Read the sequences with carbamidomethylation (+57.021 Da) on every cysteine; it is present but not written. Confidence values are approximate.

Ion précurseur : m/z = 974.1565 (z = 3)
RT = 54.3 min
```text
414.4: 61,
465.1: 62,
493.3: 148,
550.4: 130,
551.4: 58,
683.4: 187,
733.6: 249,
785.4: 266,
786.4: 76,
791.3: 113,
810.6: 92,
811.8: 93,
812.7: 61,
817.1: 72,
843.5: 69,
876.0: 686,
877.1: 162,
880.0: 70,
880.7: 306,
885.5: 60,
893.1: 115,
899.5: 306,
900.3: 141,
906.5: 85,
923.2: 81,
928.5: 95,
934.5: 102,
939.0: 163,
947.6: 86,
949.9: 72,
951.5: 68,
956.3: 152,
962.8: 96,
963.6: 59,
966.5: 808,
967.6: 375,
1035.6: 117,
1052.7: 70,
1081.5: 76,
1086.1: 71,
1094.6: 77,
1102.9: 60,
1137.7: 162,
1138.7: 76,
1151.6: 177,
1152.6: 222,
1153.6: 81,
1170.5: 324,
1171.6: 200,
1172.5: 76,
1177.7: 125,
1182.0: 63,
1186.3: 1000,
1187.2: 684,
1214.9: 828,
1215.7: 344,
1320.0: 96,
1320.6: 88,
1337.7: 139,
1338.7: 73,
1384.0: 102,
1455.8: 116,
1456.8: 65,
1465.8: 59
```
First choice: GPAGPIGPP(ox)GPAGQP(ox)GDKGEGGAP(ox)GLP(ox)GIAGPR
How sure: 35%
Precursor neutral mass: 2919.448 Da
Marked peaks: 1186.3 y(26)^2, 1214.9 y(27)^2, 966.5 y(10), 876.0 y(19)^2, 967.6 y(10) iso1, 1170.5 b(14), 899.5 y(30)^3, 733.6 y(16)^2, 1152.6 b(14)-H2O, 1171.6 b(14) iso1, 683.4 y(7), 1151.6 y(13), 1137.7 y(25)^2, 493.3 b(6), 1337.7 y(15), 550.4 b(7), 1455.8 b(17), 791.3 y(26)^3 or y(17)^2, 1384.0 y(31)^2, 1320.0 y(29)^2, 811.8 b(19)-H2O^2, 1320.6 y(15)-NH3, 923.2 y(31)^3, 1094.6 y(12), 1081.5 y(24)^2, 1338.7 y(15) iso1, 1052.7 y(23)^2, 1456.8 b(17) iso1, 885.5 b(20)^2, 1465.8 y(16), 551.4 b(7) iso1

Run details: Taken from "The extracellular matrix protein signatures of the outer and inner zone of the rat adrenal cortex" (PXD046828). The analysed material came from Rattus norvegicus. Sample conditions: strain: Sprague-Dawley; extract: decellularized extracellular matrix; sex: female. Digestion was done with trypsin. Instrument: LTQ Orbitrap Velos; fragmentation: CID. Fragment m/z values are accurate only to about 0.5.